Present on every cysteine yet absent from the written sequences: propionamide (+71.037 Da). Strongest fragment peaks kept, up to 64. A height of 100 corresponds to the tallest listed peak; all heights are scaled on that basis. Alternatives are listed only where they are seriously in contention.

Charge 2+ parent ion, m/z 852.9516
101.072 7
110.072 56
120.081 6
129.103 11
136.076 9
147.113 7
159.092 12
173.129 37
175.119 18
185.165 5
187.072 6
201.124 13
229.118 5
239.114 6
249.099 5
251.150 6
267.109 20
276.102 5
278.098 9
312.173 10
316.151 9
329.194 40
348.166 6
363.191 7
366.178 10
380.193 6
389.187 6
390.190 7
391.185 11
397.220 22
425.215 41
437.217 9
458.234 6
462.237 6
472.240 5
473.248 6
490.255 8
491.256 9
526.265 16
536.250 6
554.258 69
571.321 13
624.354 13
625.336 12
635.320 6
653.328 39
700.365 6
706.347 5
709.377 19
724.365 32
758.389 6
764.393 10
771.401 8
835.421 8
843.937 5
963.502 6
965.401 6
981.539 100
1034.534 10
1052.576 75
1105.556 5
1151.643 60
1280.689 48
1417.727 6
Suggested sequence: SSLHEVAPLAEIEPGR
Conf.: very strong
Other possibilities: none
Formula: C74H121N21O25; Monoisotopic mass: 1703.8842 Da; Intensity explained: 78%; Cleavages seen: 11 of 15; Precursor neutral mass: 1703.889 Da; Stretches of unproven order: S1-L3, P8-L9, P14-G15
Fragment ions:
- 175.12: y1
- 329.19: y3
- 458.23: y4
- 571.32: y5
- 700.37: y6
- 771.40: y7
- 981.54: y9
- 1052.58: y10
- 1151.64: y11
- 1280.69: y12
- 709.38: y13++
- 425.22: b4
- 554.26: b5
- 653.33: b6
- 724.37: b7
- 536.25: b5-H2O
- 635.32: b6-H2O
- 706.35: b7-H2O
- 397.22: a4
- 526.27: a5
- 625.34: a6
- 173.13: internal SL-CO
- 201.12: internal SL
- 229.12: internal EV
- 239.11: internal HE-CO
- 249.10: internal HE-H2O
- 251.15: internal LH
- 267.11: internal HE
- 348.17: internal HEV-H2O
- 366.18: internal HEV
- 380.19: internal LHE
- 437.22: internal HEVA
- 110.07: H immonium

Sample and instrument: Protease for the digest: trypsin. The peptides were measured on Q Exactive.